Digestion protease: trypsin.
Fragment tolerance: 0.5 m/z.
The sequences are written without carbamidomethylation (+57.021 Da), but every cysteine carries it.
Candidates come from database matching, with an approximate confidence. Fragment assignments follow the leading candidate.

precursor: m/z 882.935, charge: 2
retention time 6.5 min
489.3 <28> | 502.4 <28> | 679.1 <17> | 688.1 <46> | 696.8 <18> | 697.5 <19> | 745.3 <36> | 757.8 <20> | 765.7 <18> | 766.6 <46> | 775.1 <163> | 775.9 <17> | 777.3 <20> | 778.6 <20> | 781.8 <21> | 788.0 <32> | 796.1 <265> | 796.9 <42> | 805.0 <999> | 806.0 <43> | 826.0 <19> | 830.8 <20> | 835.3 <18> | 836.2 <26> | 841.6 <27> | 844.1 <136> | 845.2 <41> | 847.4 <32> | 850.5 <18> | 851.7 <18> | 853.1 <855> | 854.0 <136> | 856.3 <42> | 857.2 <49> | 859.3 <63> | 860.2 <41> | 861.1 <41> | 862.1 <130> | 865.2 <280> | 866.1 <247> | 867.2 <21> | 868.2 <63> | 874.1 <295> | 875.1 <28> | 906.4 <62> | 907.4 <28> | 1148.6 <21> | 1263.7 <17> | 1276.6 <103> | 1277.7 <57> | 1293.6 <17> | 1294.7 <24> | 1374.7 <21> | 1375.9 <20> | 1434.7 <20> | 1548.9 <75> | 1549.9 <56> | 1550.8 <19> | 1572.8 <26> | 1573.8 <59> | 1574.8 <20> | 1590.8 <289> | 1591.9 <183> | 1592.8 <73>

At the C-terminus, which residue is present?
R = arginine.

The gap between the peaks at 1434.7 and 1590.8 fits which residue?
Peak-to-peak difference 156.1; matches arginine (R), residue mass 156.1.

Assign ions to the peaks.
489.3	y4
502.4	b4
775.1	y12^2+
777.3	b6
796.1	b13^2+
841.6	y7-18
874.1	precursor-18^2+
906.4	b7
907.4	b7 isotope
1276.6	b10
1277.7	b10 isotope
1374.7	y11-18
1375.9	y11-18 isotope
1434.7	b12
1548.9	y12
1549.9	y12 isotope
1572.8	b13-18
1573.8	b13-17
1574.8	b13-17 isotope
1590.8	b13
1591.9	b13 isotope

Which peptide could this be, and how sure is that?
SEREFQEQLESARR (very high, 99%)

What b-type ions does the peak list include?
b4, b6, b7, b10, b12 and b13.

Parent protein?
Methylcrotonoyl-CoA carboxylase subunit alpha, mitochondrial (Mccc1, Q99MR8), residues 216 to 229.

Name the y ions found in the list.
y4 and y12.

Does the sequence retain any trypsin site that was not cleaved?
2, namely after R3 and R13.